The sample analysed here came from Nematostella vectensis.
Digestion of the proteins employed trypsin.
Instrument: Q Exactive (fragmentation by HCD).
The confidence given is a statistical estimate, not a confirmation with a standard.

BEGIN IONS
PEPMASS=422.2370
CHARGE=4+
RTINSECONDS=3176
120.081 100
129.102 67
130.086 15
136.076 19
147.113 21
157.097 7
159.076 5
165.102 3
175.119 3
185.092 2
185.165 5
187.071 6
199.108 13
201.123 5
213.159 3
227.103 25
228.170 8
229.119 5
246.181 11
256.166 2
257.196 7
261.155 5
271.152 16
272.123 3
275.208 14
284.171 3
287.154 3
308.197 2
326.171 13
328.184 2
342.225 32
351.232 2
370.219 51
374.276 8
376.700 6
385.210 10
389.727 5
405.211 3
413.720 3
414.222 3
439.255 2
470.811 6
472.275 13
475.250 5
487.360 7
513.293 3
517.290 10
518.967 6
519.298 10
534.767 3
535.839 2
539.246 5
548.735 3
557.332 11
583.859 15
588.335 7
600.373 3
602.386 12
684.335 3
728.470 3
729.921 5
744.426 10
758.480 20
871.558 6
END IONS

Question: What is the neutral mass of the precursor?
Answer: 1684.919 Da, i.e. (m/z − 1.00728) × 4.

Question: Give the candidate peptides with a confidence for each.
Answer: {"MPSKDQQLGVDLVKK": "99%"}

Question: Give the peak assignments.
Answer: 147.113 is y1, 275.208 is y2, 374.276 is y3, 487.360 is y4, 602.386 is y5, 351.232 is y6^2+, 758.480 is y7, 871.558 is y8, 518.967 is y14^3+, 129.102 is y1-18, 130.086 is y1-17, 257.196 is y2-18, 342.225 is y6-18^2+, 272.123 is int. GVD, 328.184 is int. VDL, 385.210 is int. LGVD, 684.335 is int. PSKDQQ, 519.298 is y14^3+ isotope

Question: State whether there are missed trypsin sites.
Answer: It contains 2, located after K4 and K14.